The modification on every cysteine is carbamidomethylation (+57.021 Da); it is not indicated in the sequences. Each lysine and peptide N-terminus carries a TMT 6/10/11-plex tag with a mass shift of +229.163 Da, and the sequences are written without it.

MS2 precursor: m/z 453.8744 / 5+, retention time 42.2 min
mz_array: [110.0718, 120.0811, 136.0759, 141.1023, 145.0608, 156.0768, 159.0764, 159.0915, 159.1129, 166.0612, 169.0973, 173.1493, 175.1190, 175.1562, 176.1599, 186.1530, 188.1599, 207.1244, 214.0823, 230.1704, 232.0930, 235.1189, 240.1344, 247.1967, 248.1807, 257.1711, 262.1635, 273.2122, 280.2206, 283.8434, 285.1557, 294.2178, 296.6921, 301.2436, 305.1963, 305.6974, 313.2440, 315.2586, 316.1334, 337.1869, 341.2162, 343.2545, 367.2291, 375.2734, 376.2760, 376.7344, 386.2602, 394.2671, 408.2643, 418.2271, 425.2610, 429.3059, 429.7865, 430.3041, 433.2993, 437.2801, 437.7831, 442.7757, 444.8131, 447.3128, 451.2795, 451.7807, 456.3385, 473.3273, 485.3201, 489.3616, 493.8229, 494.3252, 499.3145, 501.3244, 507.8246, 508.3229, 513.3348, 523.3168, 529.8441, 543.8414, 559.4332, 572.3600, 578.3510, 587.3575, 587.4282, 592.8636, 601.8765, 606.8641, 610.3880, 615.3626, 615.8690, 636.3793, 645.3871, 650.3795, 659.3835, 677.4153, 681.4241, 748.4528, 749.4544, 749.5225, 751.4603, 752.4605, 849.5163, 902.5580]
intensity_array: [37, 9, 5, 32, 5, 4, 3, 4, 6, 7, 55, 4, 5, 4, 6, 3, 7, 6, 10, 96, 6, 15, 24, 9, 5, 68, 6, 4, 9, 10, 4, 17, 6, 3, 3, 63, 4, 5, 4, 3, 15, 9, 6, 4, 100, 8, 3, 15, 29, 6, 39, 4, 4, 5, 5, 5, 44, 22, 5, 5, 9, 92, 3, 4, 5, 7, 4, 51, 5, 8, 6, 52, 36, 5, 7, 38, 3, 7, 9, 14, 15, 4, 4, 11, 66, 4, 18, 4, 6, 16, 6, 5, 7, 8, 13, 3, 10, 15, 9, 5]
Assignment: KPMSLASGSVPAAPHK 99%
PTMs: only the fixed ones
Calculated monoisotopic mass: 2264.3283 Da
Error: +3.2 ppm
Explained intensity: 72%
Bonds covered: 14 of 15
Organism: Mus musculus
Measured neutral mass: 2264.336 Da
Order taken from the database: P2-M3
Assignments:
- y(1), 376.2760
- intact tag, 230.1704
- b(4)++, 451.7807
- y(2)++, 257.1711
- y(3), 610.3880
- y(3)++, 305.6974
- internal PA, 169.0973
- b(5)++, 508.3229
- y(6)++, 425.2610
- b(6)++, 543.8414
- Imm-H, 110.0718
- y(2), 513.3348
- internal PA-CO, 141.1023
- b(3)++, 408.2643
- internal PAA, 240.1344
- b(4)-H2O++, 442.7757
- b(8)++, 615.8690
- b(1)++, 294.2178
- b(9)-H2O++, 650.3795
- internal PH, 235.1189
- y(4)++, 341.2162
- b(1), 587.4282
- y(5), 752.4605
- b(7)++, 587.3575
- b(8)-H2O++, 606.8641
- internal SGS-H2O, 214.0823
- y(6)+++, 283.8434
- b(7)-H2O++, 578.3510
- y(6), 849.5163
- y(5)++, 376.7344
- y(4), 681.4241
- internal PH-CO, 207.1244
- internal SGS, 232.0930
- b(9)++, 659.3835
- internal SG, 145.0608
- b(4), 902.5580
- b(5)-H2O++, 499.3145
- internal PMS, 316.1334
- internal AS, 159.0764
- a(1), 559.4332
- internal PAAP, 337.1869

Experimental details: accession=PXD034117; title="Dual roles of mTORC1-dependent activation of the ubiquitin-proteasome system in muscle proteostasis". The sample analysed here came from Mus musculus. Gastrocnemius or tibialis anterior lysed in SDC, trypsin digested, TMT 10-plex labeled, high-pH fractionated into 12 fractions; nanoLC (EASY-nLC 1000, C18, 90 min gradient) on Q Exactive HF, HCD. The sample: material: skeletal muscle. Enzymatic digestion was performed using trypsin. Instrument | Q Exactive HF.